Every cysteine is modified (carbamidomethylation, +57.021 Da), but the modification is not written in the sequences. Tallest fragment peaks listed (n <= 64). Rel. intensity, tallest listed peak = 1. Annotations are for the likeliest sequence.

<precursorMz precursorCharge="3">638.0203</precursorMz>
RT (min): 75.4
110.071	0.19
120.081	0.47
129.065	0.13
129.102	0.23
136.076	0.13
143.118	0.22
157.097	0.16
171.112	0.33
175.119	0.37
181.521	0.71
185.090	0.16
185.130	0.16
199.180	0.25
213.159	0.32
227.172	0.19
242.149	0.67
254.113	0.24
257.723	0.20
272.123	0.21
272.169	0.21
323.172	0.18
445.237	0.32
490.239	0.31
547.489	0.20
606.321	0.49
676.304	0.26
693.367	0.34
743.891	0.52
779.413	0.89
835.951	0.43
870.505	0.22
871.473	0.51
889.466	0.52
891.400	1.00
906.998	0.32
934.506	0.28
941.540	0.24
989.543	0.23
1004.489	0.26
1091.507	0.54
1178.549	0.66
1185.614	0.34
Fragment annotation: y1 175.119 | y2 272.169 | y7 870.505 | y8 941.540 | y10 1185.614 | y12++ 693.367 | y13++ 743.891 | y14++ 779.413 | y15++ 835.951 | y16++ 871.473 | y17++ 906.998 | b2 171.112 | b3 242.149 | a2 143.118
Potential peptides: {"VAALATSLDEAKEEIVPR": "99%"}
Modified residues: none
Intensity explained: 38%
Bond coverage: 11 of 17
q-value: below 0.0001
Source protein: ATPase, AFG1 family protein (TGME49_217020, A0A125YK82)
Position in protein: 224-241
Order not shown by the fragments: S7-L8, D9-E10, K12-V16

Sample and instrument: Derived from Toxoplasma gondii ME49. The sample: strain: ME49; extract: in-gel tryptic digest. Digestion of the proteins employed trypsin. The experiment used Orbitrap Eclipse as its mass spectrometer.